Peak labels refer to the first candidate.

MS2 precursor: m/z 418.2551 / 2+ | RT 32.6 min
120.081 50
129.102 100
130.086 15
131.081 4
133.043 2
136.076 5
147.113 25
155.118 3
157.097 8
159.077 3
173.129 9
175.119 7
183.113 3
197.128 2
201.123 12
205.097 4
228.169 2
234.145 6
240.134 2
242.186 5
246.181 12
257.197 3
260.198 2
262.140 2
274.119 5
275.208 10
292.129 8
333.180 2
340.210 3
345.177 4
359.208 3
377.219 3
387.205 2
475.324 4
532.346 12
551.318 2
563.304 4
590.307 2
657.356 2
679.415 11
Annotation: 120.081 imm. F | 129.102 a2 | 130.086 y1-NH3 | 147.113 y1 | 157.097 b2 | 173.129 int(SI-CO) | 183.113 int(SI-H2O) | 201.123 int(SI) | 205.097 int(FG) | 242.186 int(IK) | 257.197 y2-H2O | 274.119 int(FGS-H2O) | 275.208 y2 | 292.129 int(FGS) | 340.210 y6++ | 475.324 y4 | 532.346 y5 | 679.415 y6
Putative IDs:
  GVFGSIKK (confidence 99%)
Molecular formula: C39H66N10O10
Calculated mass: 834.4963 Da
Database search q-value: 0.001
Organism: Treponema denticola
Stretches of unproven order: G1-V2, S5-I6

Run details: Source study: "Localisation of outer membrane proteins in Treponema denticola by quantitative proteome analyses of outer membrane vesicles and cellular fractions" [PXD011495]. Sample species: Treponema denticola ATCC 35405. Recorded for this sample: strain: ATCC 35405. Proteins were proteolysed with trypsin. Spectrometer: Q Exactive.